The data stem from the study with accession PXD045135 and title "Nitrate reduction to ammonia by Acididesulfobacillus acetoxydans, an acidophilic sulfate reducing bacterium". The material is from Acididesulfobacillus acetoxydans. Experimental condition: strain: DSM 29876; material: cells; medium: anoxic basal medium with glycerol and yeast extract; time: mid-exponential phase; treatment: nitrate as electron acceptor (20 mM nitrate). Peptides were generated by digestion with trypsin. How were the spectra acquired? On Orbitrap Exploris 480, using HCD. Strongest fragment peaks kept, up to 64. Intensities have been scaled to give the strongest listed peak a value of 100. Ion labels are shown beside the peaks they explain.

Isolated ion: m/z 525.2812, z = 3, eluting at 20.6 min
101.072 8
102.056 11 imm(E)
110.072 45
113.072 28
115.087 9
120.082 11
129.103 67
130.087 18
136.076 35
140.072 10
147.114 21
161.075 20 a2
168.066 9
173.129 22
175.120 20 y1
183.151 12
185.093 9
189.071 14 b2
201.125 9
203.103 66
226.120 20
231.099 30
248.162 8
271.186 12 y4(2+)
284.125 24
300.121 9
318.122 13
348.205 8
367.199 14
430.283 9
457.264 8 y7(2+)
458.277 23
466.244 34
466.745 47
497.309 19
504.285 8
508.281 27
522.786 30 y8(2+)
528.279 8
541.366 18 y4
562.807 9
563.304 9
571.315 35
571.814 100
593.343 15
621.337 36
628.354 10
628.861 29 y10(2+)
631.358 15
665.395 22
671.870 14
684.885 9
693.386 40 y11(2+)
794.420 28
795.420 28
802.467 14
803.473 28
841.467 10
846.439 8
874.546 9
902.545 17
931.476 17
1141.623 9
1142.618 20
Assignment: GMEIVMKEDLPRR
Confidence: 90%
Modifications: none; Molecular formula: C66H116N20O20S2; Calculated mass: 1572.8116 Da; Explained intensity: 15%; Bonds covered: 6 of 12; Source protein: 2-aminoethylphosphonate-pyruvate transaminase (DEACI_1643, A0A8S0X4Q4); Protein's organism: Acididesulfobacillus acetoxydans
Probably co-isolated: TESIPLHYQLTNR, charge 3, m/z 524.61; its peaks: 231.099 = b2; 631.358 = y5; 794.420 = y6; 931.476 = y7; 1141.623 = y9